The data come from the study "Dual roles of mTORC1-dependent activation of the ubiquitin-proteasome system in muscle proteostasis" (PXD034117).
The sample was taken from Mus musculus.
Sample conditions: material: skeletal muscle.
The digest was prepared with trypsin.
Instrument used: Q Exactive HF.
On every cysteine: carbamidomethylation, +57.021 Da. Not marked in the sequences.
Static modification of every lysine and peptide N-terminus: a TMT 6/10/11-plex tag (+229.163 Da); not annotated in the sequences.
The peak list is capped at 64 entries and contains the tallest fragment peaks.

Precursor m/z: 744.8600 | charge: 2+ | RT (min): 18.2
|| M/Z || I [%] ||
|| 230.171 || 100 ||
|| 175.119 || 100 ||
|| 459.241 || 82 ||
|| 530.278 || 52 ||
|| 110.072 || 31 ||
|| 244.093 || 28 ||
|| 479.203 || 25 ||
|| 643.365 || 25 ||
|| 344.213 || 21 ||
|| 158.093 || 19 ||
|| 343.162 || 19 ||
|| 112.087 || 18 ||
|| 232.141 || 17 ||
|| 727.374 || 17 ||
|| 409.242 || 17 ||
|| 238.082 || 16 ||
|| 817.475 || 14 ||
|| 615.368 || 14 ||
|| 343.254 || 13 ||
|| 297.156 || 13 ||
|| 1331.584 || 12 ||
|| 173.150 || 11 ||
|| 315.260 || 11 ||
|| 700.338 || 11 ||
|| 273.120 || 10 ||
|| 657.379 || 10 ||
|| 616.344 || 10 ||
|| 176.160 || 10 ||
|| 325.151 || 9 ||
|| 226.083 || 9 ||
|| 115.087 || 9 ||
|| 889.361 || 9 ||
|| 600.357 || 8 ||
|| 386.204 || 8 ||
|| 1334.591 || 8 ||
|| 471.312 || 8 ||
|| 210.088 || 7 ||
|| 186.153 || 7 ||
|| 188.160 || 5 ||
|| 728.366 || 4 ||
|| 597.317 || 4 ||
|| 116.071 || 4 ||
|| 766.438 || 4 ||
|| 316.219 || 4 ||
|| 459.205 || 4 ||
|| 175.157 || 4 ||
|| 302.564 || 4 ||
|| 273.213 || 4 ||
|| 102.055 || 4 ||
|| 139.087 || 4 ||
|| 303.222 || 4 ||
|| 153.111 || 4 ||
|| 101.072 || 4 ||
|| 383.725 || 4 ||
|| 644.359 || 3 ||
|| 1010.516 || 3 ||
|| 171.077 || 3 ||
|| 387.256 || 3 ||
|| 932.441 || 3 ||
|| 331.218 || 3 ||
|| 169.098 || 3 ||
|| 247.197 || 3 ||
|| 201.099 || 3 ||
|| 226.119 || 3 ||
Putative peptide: LQEGHTDCSGR
Confidence in the match: 99%
PTMs: only the fixed ones | Calculated monoisotopic mass: 1487.6990 Da | Mass error: +4.3 ppm | Cleavages seen: 7 of 10 | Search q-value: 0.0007 | Measured neutral mass: 1487.705 Da | Order not shown by the fragments: H5-D7, C8-S9
Peak labels: 101.07 is Imm-Q, 102.06 is Imm-E, 110.07 is Imm-H, 112.09 is Imm-R-NH3, 158.09 is y1-NH3, 175.12 is y1, 230.17 is tag ion, 232.14 is y2, 315.26 is a1, 343.25 is b1, 471.31 is b2, 479.20 is y4, 600.36 is b3, 657.38 is b4, 889.36 is y8, 1010.52 is b7